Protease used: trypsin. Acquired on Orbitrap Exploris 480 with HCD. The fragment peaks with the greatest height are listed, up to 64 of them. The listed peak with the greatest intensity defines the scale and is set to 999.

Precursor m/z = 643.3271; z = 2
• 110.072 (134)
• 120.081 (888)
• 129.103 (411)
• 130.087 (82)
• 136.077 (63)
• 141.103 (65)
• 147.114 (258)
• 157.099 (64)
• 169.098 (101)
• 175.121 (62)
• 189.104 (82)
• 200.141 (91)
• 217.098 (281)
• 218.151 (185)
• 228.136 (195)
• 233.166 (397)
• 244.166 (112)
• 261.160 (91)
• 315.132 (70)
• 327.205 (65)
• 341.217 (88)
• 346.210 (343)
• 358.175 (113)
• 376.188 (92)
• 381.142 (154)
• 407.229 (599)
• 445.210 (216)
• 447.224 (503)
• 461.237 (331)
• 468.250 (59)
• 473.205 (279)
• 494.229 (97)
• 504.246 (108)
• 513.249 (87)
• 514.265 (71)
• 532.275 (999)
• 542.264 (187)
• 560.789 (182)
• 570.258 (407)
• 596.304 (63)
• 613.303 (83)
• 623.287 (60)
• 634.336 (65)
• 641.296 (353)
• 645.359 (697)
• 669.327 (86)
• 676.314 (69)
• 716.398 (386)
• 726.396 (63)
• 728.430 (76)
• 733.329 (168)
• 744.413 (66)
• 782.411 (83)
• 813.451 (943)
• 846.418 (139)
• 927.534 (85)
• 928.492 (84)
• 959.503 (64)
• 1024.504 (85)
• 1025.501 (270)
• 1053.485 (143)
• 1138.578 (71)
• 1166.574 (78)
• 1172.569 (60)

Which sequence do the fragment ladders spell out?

The precursor ion at m/z 643.3271 carries charge 2+, so its neutral mass is 1284.640 Da.

y series, C-terminal residue first, counted from water plus a proton (19.018):
y1 147.114: +128.096 = K
y2 218.151: +71.037 = A
y? 346.210: +128.059 = a gap consistent with Q, or A + G
y? 461.237: +115.027 = D
y? 532.275: +71.038 = A
y? 645.359: +113.084 = L/I
y? 716.398: +71.039 = A
y? 813.451: +97.053 = P
y? 1025.501: +212.050 = a gap of unknown composition
y? 1138.578: +113.077 = L/I
Delta (MH+ - last y): 147.07 = F

With a proton (1.007) as the starting point, the b ladder from the N-terminus reads:
b2 261.160: +260.153 = a gap consistent with F + L/I
b3 376.188: +115.028 = D
b4 473.205: +97.017 = N(-17.03)
b5 570.258: +97.053 = P
b6 641.296: +71.038 = A

Putting the steps together: FLDN(-17.03)PALAD<128.059>AK. This is not a full sequence. Any L could be I.

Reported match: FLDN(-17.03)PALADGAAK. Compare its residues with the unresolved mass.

Gap 128.059 -> GA (128.059)
Whole peptide: calculated 1284.635 Da, measured 1284.640.

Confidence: 0.90
Identified fragments: 147.114 -> y1, 218.151 -> y2, 346.210 -> y4, 461.237 -> y5, 532.275 -> y6, 645.359 -> y7, 716.398 -> y8, 813.451 -> y9, 407.229 -> y9++, 1025.501 -> y11, 513.249 -> y11++, 1138.578 -> y12, 261.160 -> b2, 376.188 -> b3, 473.205 -> b4, 570.258 -> b5, 641.296 -> b6, 129.103 -> y1-H2O, 130.087 -> y1-NH3, 200.141 -> y2-H2O, 514.265 -> y6-H2O, 447.224 -> y10-NH3++, 504.246 -> y11-H2O++, 560.789 -> y12-H2O++, 358.175 -> b3-H2O, 623.287 -> b6-H2O, 233.166 -> a2, 445.210 -> a4, 542.264 -> a5, 613.303 -> a6, 141.103 -> int(PA-CO), 169.098 -> int(PA), 315.132 -> int(ADGA), 381.142 -> int(DN(-17.03)PA), 468.250 -> int(PALAD), 120.081 -> immonium F